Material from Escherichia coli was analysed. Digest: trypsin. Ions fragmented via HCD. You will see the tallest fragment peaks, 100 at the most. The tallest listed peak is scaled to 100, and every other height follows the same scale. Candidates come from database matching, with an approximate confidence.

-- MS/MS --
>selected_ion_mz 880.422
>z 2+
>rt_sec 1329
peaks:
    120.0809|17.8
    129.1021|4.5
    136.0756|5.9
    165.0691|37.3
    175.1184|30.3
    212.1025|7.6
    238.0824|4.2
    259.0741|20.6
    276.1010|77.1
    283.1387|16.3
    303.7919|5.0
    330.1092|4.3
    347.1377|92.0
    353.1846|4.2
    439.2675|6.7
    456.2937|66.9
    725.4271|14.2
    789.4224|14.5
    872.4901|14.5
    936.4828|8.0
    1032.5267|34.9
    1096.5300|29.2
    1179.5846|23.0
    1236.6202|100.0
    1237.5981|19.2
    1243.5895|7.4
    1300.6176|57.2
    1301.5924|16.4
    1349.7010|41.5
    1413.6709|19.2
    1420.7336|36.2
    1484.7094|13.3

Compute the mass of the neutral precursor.
The expression (m/z − 1.00728) × 2 evaluates to 1758.829 Da.

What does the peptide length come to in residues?
15 residues long.

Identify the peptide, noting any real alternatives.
{"M[Oxidation]QALGFC[Carbamidomethyl]FSM[Oxidation]VPAIR": "very strong, 99%"}

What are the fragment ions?
y1 at 175.12, y4 at 456.29, y7 at 789.42, y8 at 936.48, y9 at 1096.53, y10 at 1243.59, y11 at 1300.62, y13 at 1484.71, b2 at 276.10, b3 at 347.14, y4-NH3 at 439.27, y7-CH4SO at 725.43, y9-CH4SO at 1032.53, y11-CH4SO at 1236.62, y12-CH4SO at 1349.70, y13-CH4SO at 1420.73, b2-CH4SO at 212.10, b2-NH3 at 259.07, b3-CH4SO at 283.14, b3-NH3 at 330.11, immonium F at 120.08

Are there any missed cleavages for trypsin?
Zero.

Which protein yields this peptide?
PTS system mannose-specific EIID component (manZ, P69807), residues 37 to 51.

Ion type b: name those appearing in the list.
b2 and b3.